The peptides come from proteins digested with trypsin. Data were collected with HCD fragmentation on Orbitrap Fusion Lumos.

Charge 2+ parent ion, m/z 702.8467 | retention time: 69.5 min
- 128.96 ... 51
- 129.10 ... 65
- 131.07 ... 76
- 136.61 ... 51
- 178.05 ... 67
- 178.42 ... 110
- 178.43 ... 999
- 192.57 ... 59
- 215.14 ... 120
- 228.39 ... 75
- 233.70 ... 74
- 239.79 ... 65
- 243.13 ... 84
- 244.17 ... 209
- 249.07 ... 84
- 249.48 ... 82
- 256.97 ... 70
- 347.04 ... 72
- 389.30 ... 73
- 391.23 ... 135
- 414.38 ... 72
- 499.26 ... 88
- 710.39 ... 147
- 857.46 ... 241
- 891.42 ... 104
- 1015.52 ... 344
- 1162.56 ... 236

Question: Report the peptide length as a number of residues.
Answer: A total of 12 residues.

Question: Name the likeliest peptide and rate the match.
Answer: IEM[Oxidation]SAFGYVFPK, probability 0.99

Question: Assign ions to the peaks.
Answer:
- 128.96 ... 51 unknown
- 129.10 ... 65 y1-H2O
- 131.07 ... 76 unknown
- 136.61 ... 51 unknown
- 178.05 ... 67 unknown
- 178.42 ... 110 unknown
- 178.43 ... 999 unknown
- 192.57 ... 59 unknown
- 215.14 ... 120 a2
- 228.39 ... 75 unknown
- 233.70 ... 74 unknown
- 239.79 ... 65 unknown
- 243.13 ... 84 b2
- 244.17 ... 209 y2
- 249.07 ... 84 unknown
- 249.48 ... 82 unknown
- 256.97 ... 70 unknown
- 347.04 ... 72 unknown
- 389.30 ... 73 unknown
- 391.23 ... 135 y3
- 414.38 ... 72 unknown
- 499.26 ... 88 y9-H2O²⁺
- 710.39 ... 147 y6
- 857.46 ... 241 y7
- 891.42 ... 104 unknown
- 1015.52 ... 344 y9
- 1162.56 ... 236 y10

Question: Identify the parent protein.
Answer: Apolipoprotein B-100 (APOB, P04114), residues 3265 to 3276.